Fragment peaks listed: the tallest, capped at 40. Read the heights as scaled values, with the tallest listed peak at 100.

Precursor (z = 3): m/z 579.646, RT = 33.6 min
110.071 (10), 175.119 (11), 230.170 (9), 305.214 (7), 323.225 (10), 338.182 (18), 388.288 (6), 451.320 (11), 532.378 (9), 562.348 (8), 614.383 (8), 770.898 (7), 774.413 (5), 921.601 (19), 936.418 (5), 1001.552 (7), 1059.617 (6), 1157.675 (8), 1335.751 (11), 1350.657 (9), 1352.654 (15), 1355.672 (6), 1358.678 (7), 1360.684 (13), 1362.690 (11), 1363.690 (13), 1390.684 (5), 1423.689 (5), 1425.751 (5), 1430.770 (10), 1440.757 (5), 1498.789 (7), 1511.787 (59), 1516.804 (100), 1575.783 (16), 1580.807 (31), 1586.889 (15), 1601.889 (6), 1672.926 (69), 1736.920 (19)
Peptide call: (tmtpro)-K(tmtpro)NASNM(ox)EYR, highly likely, 90%
Calculated monoisotopic mass: 1735.9172 Da
Matched intensity: 13%
Cleavages seen: 3 of 8
Protein match: Neuroplastin (Nptn, P97546)
Residues: 195-203
Residues whose order the peaks leave open: K1-N5, M6-E7
Identified fragments: 175.119 (y1), 338.182 (y2), 562.348 (b5^2+), 936.418 (y8-64), 1335.751 (b7-64), 1736.920 (precursor), 305.214 (tag ion)

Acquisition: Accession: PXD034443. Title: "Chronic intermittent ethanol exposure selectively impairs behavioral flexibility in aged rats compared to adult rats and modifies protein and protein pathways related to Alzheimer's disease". Sample organism: Rattus norvegicus. Proteins were proteolysed with trypsin. Tandem mass spectra were obtained on Q Exactive HF.